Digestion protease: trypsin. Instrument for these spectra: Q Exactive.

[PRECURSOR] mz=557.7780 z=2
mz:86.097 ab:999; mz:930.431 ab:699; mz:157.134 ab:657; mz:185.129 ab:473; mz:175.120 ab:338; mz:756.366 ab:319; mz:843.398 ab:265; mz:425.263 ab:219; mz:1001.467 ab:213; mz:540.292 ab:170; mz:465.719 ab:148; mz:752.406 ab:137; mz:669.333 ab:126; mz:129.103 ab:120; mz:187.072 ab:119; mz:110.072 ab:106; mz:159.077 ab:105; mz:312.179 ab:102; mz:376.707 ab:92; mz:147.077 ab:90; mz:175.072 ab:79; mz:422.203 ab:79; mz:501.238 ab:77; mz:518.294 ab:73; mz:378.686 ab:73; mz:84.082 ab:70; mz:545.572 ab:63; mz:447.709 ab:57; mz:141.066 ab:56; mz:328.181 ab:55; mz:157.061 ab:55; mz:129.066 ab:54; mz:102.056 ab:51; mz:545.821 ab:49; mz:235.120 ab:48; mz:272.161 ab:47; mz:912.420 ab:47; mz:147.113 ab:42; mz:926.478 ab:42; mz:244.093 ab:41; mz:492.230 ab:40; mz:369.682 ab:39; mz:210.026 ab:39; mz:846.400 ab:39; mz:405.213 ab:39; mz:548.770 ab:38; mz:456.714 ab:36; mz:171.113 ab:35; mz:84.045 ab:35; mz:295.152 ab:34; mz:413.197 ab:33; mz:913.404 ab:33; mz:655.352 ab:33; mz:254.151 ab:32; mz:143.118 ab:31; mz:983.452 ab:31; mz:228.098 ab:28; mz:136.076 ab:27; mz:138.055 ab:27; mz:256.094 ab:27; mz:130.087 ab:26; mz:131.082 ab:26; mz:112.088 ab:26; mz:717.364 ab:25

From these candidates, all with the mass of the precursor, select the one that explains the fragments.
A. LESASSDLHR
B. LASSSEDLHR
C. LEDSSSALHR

Best fit: B

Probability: 99%
Interpreted peaks:
y1: 175.12
y2: 312.18
y3: 425.26
y4: 540.29
y5: 669.33
y6: 756.37
y6++: 378.69
y7: 843.40
y7++: 422.20
y8: 930.43
y8++: 465.72
y9: 1001.47
y9++: 501.24
b2: 185.13
b3: 272.16
y2-NH3: 295.15
y6-H2O++: 369.68
y7-H2O++: 413.20
y8-H2O: 912.42
y8-NH3: 913.40
y8-H2O++: 456.71
y9-H2O: 983.45
y9-H2O++: 492.23
b3-H2O: 254.15
a2: 157.13
prec-H2O++: 548.77
int AS-CO: 131.08
int AS-H2O: 141.07
int SS-CO: 147.08
int SS-H2O: 157.06
int AS: 159.08
int SS: 175.07
imm. E-H2O: 84.05
imm. L/I: 86.10
imm. E: 102.06
imm. H: 110.07
imm. R-NH3: 112.09